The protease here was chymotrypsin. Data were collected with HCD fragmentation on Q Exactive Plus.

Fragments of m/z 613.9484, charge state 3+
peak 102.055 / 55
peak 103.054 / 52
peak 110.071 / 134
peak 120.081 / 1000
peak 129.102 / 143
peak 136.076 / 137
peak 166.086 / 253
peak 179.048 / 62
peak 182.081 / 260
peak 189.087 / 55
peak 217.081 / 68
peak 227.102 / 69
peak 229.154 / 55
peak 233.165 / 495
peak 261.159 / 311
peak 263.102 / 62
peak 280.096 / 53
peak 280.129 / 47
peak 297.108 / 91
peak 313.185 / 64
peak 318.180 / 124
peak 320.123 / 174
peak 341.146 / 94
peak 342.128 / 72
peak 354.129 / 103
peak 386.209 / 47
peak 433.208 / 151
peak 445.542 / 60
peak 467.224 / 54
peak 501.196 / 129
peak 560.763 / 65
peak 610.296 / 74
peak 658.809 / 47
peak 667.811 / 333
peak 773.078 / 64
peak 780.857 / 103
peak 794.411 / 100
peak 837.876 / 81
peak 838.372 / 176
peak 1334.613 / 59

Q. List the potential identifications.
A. SELHC[Carbamidomethyl]DKLHVDPENF
Confidence: very high

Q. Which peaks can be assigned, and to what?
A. [(102.06, "imm E"), (110.07, "imm H"), (120.08, "imm F"), (166.09, "y1"), (189.09, "a2"), (217.08, "b2"), (227.10, "PE internal"), (263.10, "y2-17"), (280.13, "y2"), (341.15, "PEN internal"), (342.13, "DPE internal"), (467.22, "b4"), (560.76, "b9(2+)"), (610.30, "b10(2+)"), (658.81, "b11-18(2+)"), (667.81, "b11(2+)"), (780.86, "b13(2+)"), (837.88, "b14(2+)"), (1334.61, "b11")]